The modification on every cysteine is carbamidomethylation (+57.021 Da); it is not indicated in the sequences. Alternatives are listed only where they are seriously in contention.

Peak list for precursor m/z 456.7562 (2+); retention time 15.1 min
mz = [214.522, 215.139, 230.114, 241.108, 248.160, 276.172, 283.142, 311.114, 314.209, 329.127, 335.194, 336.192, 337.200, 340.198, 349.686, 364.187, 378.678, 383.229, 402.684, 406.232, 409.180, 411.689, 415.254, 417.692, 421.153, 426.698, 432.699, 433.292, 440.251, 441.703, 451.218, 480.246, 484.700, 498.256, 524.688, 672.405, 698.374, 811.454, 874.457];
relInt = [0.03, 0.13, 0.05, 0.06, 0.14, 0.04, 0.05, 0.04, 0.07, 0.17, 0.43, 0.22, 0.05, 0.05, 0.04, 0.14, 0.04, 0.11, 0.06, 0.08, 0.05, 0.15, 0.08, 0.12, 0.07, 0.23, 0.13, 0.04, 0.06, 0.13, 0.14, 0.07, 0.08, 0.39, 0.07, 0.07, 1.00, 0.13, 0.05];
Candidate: TLK[Lactyl]YSTK
Posterior probability: 90%
Molecular formula: C41H69N9O14; Precursor mass error: +1.6 ppm; Intensity explained: 60%; Cleavages seen: 5 of 6; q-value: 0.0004; Protein match: Zinc finger MYM-type protein 4 (ZMYM4, Q5VZL5); Location: 1413-1419; Measured neutral mass: 911.498 Da; Residues the ladder does not order: T6-K7
Fragment ions: 215.139 -> b2, 248.160 -> y2, 314.209 -> int. LK[Lactyl], 335.194 -> y3, 336.192 -> int. K[Lactyl]Y-CO, 349.686 -> y5^2+, 364.187 -> int. K[Lactyl]Y, 406.232 -> y6^2+, 415.254 -> b3, 451.218 -> int. K[Lactyl]YS, 480.246 -> y4-H2O, 498.256 -> y4, 698.374 -> y5, 811.454 -> y6

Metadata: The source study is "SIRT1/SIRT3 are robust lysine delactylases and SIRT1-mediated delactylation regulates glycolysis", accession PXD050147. This one is from Homo sapiens. Sample conditions: strain: HepG2; material: cells; health: hepatoblastoma; genotype: SIRT1 knockout; extract: lysine lactylation peptide enrichment (pan anti-Kla). Protease for the digest: trypsin. Mass spectrometer: Q Exactive HF. Fragmentation method: HCD.